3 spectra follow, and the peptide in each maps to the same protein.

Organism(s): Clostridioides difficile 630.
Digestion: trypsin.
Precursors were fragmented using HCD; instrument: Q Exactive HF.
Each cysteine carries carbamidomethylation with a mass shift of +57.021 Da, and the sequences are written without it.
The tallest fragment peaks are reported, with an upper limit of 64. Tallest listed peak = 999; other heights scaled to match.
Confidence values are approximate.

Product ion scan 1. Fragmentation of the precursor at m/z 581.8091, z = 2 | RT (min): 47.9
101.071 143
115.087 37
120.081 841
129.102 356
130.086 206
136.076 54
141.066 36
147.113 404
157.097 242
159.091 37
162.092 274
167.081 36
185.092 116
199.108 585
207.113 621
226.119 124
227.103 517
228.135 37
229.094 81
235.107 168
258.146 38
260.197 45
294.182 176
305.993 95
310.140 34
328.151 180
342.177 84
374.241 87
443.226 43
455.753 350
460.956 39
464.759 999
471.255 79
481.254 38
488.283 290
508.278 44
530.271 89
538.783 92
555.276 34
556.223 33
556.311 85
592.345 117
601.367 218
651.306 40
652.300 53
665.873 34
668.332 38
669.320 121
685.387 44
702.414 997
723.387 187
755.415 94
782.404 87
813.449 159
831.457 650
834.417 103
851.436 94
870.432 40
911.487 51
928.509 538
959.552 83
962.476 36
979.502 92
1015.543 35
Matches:
  FSPETINNIK (0.99)
Labelled peaks:
* 147.113 = y1
* 260.197 = y2
* 374.241 = y3
* 488.283 = y4
* 601.367 = y5
* 702.414 = y6
* 831.457 = y7
* 928.509 = y8
* 464.759 = y8²⁺
* 1015.543 = y9
* 508.278 = y9²⁺
* 235.107 = b2
* 129.102 = y1-H2O
* 130.086 = y1-NH3
* 471.255 = y4-NH3
* 685.387 = y6-NH3
* 813.449 = y7-H2O
* 911.487 = y8-NH3
* 455.753 = y8-H2O²⁺
* 207.113 = a2
* 157.097 = SP-CO internal
* 167.081 = SP-H2O internal
* 185.092 = SP internal
* 199.108 = PE-CO internal
* 227.103 = PE internal
* 228.135 = IN internal
* 229.094 = NN internal
* 310.140 = PET-H2O internal
* 328.151 = PET internal
* 342.177 = INN internal
* 443.226 = TINN internal
* 555.276 = PETIN internal
* 669.320 = PETINN internal
* 120.081 = imm F

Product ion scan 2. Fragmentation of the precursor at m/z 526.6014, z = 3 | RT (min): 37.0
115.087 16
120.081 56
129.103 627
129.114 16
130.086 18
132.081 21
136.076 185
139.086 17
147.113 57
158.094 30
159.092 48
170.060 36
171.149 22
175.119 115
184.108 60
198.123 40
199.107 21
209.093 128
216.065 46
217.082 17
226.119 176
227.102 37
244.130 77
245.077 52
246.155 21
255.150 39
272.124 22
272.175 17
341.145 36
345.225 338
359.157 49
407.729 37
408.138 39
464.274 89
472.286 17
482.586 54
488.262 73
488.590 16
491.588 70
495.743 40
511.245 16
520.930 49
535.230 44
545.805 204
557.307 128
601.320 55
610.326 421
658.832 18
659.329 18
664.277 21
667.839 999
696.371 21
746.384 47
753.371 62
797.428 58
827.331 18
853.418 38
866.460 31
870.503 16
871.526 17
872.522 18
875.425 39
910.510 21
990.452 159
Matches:
  DKDEYLTRPDLGR (0.99)
Labelled peaks:
* 175.119 = y1
* 345.225 = y3
* 557.307 = y5
* 407.729 = y7²⁺
* 464.274 = y8²⁺
* 545.805 = y9²⁺
* 610.326 = y10²⁺
* 667.839 = y11²⁺
* 488.262 = y12³⁺
* 244.130 = b2
* 359.157 = b3
* 158.094 = y1-NH3
* 797.428 = y7-NH3
* 910.510 = y8-NH3
* 601.320 = y10-H2O²⁺
* 658.832 = y11-H2O²⁺
* 659.329 = y11-NH3²⁺
* 226.119 = b2-H2O
* 227.102 = b2-NH3
* 341.145 = b3-H2O
* 520.930 = parent-NH3³⁺
* 217.082 = DE-CO internal
* 245.077 = DE internal
* 408.138 = DEY internal
* 129.114 = imm R
* 136.076 = imm Y

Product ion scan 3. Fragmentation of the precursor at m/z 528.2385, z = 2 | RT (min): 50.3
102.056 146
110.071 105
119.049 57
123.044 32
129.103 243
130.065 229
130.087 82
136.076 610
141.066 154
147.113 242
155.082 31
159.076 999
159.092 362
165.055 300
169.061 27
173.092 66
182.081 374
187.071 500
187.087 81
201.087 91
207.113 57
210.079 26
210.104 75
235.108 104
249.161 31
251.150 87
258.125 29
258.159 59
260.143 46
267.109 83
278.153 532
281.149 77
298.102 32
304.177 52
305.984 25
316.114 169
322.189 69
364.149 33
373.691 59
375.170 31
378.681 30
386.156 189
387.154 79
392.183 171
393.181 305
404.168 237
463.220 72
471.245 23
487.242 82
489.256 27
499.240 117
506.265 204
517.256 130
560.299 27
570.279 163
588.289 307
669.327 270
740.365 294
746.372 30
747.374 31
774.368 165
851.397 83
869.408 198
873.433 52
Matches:
  DAEAYLDMK (0.99)
Labelled peaks:
* 147.113 = y1
* 278.153 = y2
* 393.181 = y3
* 506.265 = y4
* 669.327 = y5
* 740.365 = y6
* 869.408 = y7
* 187.071 = b2
* 316.114 = b3
* 387.154 = b4
* 129.103 = y1-H2O
* 130.087 = y1-NH3
* 260.143 = y2-H2O
* 375.170 = y3-H2O
* 851.397 = y7-H2O
* 169.061 = b2-H2O
* 298.102 = b3-H2O
* 159.076 = a2
* 173.092 = AE-CO internal
* 201.087 = AE internal
* 207.113 = AY-CO internal
* 235.108 = AY internal
* 364.149 = EAY internal
* 392.183 = YLD internal
* 463.220 = AYLD internal
* 102.056 = imm E
* 136.076 = imm Y

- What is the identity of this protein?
  Ethanolamine ammonia-lyase small subunit (eutC, Q187M6).

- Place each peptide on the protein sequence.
  DAEAYLDMK (63-71), DKDEYLTRPDLGR (129-141), FSPETINNIK (143-152).

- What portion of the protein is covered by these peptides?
  In residues: 32 of 293, or 11%.